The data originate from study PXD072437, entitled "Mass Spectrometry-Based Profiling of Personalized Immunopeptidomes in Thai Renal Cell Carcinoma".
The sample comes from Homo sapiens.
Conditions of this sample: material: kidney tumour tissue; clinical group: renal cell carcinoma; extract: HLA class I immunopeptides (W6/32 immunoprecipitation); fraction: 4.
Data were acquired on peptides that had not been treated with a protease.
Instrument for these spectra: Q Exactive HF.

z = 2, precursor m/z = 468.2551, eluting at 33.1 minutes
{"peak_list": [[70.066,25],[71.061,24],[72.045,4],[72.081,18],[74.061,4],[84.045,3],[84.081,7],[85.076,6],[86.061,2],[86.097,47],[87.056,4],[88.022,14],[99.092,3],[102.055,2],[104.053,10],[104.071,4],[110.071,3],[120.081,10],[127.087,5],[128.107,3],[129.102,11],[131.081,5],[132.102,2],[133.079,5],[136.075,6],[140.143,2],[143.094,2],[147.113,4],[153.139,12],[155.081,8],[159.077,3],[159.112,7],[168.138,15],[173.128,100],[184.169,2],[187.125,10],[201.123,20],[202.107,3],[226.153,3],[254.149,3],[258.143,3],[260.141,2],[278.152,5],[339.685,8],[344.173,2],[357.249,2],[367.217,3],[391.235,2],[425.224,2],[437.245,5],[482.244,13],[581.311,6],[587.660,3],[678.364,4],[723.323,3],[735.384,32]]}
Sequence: SLGPVGFMK (almost certain, 99%)
Modifications: none; Molecular formula: C43H70N10O11S; Calculated monoisotopic mass: 934.4946 Da; Precursor mass error: +1.1 ppm; Share of listed intensity explained: 67%; Bond coverage: 7 of 8; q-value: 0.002; Protein: Cytochrome P450 3A5 (CYP3A5, P20815); Location: 107-115
Assigned peaks:
m/z 70.07: Imm-P
m/z 72.08: Imm-V
m/z 84.08: Imm-K-NH3
m/z 86.10: Imm-L/I
m/z 104.05: Imm-M
m/z 120.08: Imm-F
m/z 127.09: GP-CO internal
m/z 129.10: y1-H2O
m/z 147.11: y1
m/z 155.08: GP internal
m/z 173.13: a2
m/z 201.12: b2
m/z 254.15: GPV internal
m/z 258.14: b3
m/z 260.14: y2-H2O
m/z 278.15: y2
m/z 339.69: y6++
m/z 425.22: y3
m/z 482.24: y4
m/z 581.31: y5
m/z 678.36: y6
m/z 735.38: y7